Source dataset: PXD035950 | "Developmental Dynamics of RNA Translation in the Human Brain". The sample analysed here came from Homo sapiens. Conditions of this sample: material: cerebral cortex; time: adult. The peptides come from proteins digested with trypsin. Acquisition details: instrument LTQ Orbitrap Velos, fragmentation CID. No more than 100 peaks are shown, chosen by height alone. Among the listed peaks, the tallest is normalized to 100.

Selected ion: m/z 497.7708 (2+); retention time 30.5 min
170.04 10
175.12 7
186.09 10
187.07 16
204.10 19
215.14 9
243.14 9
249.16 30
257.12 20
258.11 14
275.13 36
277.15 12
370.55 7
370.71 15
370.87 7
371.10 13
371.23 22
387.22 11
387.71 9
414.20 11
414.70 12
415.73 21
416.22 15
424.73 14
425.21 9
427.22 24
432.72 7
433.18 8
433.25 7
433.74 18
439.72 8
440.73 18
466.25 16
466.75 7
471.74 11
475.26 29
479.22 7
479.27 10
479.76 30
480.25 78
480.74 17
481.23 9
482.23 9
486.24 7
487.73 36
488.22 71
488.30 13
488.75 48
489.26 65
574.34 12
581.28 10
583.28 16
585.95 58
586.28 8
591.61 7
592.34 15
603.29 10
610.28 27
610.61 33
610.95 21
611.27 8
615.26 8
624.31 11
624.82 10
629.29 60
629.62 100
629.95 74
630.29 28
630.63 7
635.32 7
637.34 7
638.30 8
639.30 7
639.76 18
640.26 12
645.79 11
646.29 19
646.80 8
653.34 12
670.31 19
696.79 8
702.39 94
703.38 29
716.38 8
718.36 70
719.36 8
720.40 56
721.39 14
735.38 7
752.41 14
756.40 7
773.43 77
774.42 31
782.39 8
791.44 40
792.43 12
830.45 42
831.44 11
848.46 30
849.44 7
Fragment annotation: y2 = 204.10, y3 = 275.13, y6 = 653.34, y7 = 752.41, y8++ = 433.25, b2 = 243.14, b5 = 592.34, b6 = 720.40, b7 = 791.44, b8 = 848.46, b8++ = 424.73, y2-H2O = 186.09, y2-NH3 = 187.07, y3-H2O = 257.12, y3-NH3 = 258.11, y7-NH3 = 735.38, b5-H2O = 574.34, b6-H2O = 702.39, b6-NH3 = 703.38, b7-H2O = 773.43, b7-NH3 = 774.42, b7-H2O++ = 387.22, b7-NH3++ = 387.71, b8-H2O = 830.45, b8-NH3 = 831.44, b8-H2O++ = 415.73, b8-NH3++ = 416.22, a2 = 215.14, precursor-NH3++ = 489.26
Peptide candidates:
#1 EIVHIQAGQ | toss-up
#2 EIVHLQAGQ | toss-up
Neutral mass: 993.527 Da